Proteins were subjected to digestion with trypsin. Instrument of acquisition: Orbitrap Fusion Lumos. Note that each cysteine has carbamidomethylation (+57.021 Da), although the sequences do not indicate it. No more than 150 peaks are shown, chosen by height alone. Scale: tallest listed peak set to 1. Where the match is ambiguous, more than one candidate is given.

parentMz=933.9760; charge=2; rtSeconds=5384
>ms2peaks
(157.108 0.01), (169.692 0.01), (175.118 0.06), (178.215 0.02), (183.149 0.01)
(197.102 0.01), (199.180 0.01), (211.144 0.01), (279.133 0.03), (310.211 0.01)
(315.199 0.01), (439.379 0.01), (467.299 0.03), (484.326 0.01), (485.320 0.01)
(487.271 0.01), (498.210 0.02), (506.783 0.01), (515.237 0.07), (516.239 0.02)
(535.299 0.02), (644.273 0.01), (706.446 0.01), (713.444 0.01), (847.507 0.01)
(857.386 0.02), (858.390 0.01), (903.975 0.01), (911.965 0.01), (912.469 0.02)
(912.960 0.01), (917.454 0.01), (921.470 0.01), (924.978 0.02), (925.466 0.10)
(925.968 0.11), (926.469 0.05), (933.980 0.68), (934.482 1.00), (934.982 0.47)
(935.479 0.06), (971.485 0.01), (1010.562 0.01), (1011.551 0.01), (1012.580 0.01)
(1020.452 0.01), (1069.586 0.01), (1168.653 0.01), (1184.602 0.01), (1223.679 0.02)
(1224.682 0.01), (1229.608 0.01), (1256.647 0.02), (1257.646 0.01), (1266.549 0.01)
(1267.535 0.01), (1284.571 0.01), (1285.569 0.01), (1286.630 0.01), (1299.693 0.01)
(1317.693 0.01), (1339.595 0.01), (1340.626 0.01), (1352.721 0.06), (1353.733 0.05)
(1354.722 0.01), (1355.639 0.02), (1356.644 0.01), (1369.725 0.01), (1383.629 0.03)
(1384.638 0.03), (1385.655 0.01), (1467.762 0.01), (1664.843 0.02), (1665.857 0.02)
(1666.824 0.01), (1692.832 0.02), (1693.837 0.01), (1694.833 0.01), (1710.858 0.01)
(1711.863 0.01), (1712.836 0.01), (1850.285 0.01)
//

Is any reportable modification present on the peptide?
No modification to report.

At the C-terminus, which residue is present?
Arginine, R.

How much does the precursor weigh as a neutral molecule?
Result 1865.937 Da; calc: (m/z − 1.00728) × 2.

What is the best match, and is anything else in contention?
RGWDENVYYTVPLVR
Confidence in the match: firm, 99%
Not ruled out: nothing close

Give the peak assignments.
* 175.118 = y1
* 484.326 = y4
* 847.507 = y7
* 1010.562 = y8
* 1223.679 = y10
* 1352.721 = y11
* 1467.762 = y12
* 1710.858 = y14
* 515.237 = b4
* 644.273 = b5
* 857.386 = b7
* 1020.452 = b8
* 1284.571 = b10
* 1383.629 = b11
* 1692.832 = b14
* 157.108 = y1-H2O
* 467.299 = y4-NH3
* 197.102 = b2-NH3
* 498.210 = b4-NH3
* 1266.549 = b10-H2O
* 1267.535 = b10-NH3
* 1355.639 = a11
* 1664.843 = a14
* 924.978 = precursor-H2O++
* 925.466 = precursor-NH3++
* 933.980 = precursor++
* 183.149 = PL-CO internal
* 211.144 = PL internal
* 310.211 = VPL internal
* 516.239 = b4 13C
* 858.390 = b7 13C
* 925.968 = precursor-NH3++ 13C
* 926.469 = precursor-NH3++ 13C2
* 934.482 = precursor++ 13C
* 934.982 = precursor++ 13C2
* 935.479 = precursor++ 13C3
* 1224.682 = y10 13C
* 1285.569 = b10 13C
* 1353.733 = y11 13C
* 1356.644 = a11 13C
* 1384.638 = b11 13C
* 1665.857 = a14 13C
* 1693.837 = b14 13C
* 1694.833 = b14 13C2
* 1711.863 = y14 13C

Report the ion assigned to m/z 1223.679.
The signal at m/z 1223.679 corresponds to y10, namely the last 10 residues (NVYYTVPLVR), charge 1+.

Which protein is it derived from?
Protein NipSnap homolog 1 (NIPSNAP1, Q9BPW8), residues 254 to 268.